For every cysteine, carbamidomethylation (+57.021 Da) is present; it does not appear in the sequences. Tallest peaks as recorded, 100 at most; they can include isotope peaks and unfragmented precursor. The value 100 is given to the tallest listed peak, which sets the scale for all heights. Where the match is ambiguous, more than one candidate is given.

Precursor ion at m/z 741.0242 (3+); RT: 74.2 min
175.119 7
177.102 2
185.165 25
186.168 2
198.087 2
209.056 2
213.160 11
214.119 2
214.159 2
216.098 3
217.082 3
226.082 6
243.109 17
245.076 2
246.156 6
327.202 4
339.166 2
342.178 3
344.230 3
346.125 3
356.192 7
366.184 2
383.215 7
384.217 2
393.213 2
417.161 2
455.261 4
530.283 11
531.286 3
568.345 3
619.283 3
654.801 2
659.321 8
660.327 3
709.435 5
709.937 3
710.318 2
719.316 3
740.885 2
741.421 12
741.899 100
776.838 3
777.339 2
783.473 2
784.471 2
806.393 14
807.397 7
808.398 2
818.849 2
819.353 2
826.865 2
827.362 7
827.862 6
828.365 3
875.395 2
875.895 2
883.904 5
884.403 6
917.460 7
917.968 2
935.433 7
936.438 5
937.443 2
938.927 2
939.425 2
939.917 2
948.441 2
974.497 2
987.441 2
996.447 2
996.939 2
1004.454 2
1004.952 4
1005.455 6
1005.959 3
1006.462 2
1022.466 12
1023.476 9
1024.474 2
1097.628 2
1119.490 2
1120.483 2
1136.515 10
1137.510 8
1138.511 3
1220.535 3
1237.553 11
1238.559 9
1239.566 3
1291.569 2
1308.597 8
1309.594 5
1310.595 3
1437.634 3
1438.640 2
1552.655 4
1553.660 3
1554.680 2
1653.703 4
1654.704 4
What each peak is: {"175.12": "y1 +R", "246.16": "y2 +A", "383.22": "y3 +H", "530.28": "y4 +F", "659.32": "y5 +E", "806.39": "y6 +F", "935.43": "y7 +E", "1022.47": "y8 +S", "1136.52": "y9 +N", "1237.55": "y10 +T", "619.28": "y10^2+", "1308.60": "y11 +A", "654.80": "y11^2+", "1437.63": "y12 +E", "719.32": "y12^2+", "1552.66": "y13 +N(+0.98)", "776.84": "y13^2+", "1653.70": "y14 +T", "827.36": "y14^2+", "883.90": "y15^2+ +L", "1004.95": "y17^2+ +NQ", "213.16": "b2 +IV", "327.20": "b3 +N", "455.26": "b4 +Q", "568.35": "b5 +L", "366.18": "y3-NH3", "1004.45": "y8-H2O", "1119.49": "y9-NH3", "1220.54": "y10-NH3", "1291.57": "y11-NH3", "710.32": "y12-H2O^2+", "818.85": "y14-NH3^2+", "875.40": "y15-NH3^2+", "938.93": "y16-H2O^2+", "939.43": "y16-NH3^2+", "996.45": "y17-NH3^2+", "185.17": "a2", "198.09": "int(TN-H2O)", "214.12": "int(VN)", "216.10": "int(TN)", "217.08": "int(TN(+0.98))", "243.11": "int(NQ)", "245.08": "int(N(+0.98)E)", "342.18": "int(VNQ)", "346.13": "int(TN(+0.98)E)", "356.19": "int(NQL)", "417.16": "int(TN(+0.98)EA)", "186.17": "a2 iso1", "384.22": "y3 iso1", "531.29": "y4 iso1", "660.33": "y5 iso1", "777.34": "y13^2+ iso1", "807.40": "y6 iso1", "808.40": "y6 iso2", "819.35": "y14-NH3^2+ iso1", "827.86": "y14^2+ iso1", "828.37": "y14^2+ iso2", "875.90": "y15-NH3^2+ iso1", "884.40": "y15^2+ iso1", "936.44": "y7 iso1", "937.44": "y7 iso2", "1005.46": "y17^2+ iso1", "1005.96": "y17^2+ iso2", "1006.46": "y17^2+ iso3", "1023.48": "y8 iso1", "1024.47": "y8 iso2", "1137.51": "y9 iso1", "1138.51": "y9 iso2", "1238.56": "y10 iso1", "1239.57": "y10 iso2", "1309.59": "y11 iso1", "1310.60": "y11 iso2", "1438.64": "y12 iso1", "1553.66": "y13 iso1", "1654.70": "y14 iso1"}
Candidates, best first:
  IVNQLTN(+0.98)EATNSEFEFHAR (0.99)
PTMs: deamidation on N7 | Molecular formula: C96H145N27O34 | Theoretical neutral mass: 2220.0447 Da | Backbone bonds with an ion: 17 of 18 | Residues the ladder does not order: I1-V2

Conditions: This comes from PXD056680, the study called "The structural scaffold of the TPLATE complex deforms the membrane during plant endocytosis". The biological source of the sample is Arabidopsis thaliana. Proteins were cut into peptides with trypsin.